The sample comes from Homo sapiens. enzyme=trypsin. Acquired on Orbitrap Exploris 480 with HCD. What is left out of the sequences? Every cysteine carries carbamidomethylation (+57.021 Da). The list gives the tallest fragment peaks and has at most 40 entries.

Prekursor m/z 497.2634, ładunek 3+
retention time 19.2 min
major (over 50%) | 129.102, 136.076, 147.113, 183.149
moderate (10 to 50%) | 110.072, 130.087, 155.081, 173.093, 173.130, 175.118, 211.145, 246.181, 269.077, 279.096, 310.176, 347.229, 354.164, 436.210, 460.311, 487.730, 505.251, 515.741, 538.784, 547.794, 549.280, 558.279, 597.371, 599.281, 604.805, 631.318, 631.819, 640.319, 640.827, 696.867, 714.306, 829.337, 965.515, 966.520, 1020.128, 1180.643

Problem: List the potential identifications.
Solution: PLADQGSSHHITVK (99%)

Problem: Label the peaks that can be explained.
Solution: {"110.072": "immonium H", "129.102": "y1-H2O", "130.087": "y1-NH3", "147.113": "y1", "183.149": "a2", "211.145": "b2", "246.181": "y2", "347.229": "y3", "460.311": "y4", "515.741": "b10 2+", "538.784": "y10-NH3 2+", "597.371": "y5", "604.805": "y11 2+", "631.318": "y12-H2O 2+", "631.819": "y12-H2O 2+ M+1", "640.319": "y12 2+", "640.827": "y12 2+ M+1", "696.867": "y13 2+", "965.515": "y9"}

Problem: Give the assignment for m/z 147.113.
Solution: The peak at m/z 147.113 is the ion y1, which here means the last residue (K), charge 1+.

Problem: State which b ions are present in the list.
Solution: b2 and b10.

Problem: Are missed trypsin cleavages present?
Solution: Zero.

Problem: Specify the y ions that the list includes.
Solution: y1, y2, y3, y4, y5, y9, y11, y12 and y13.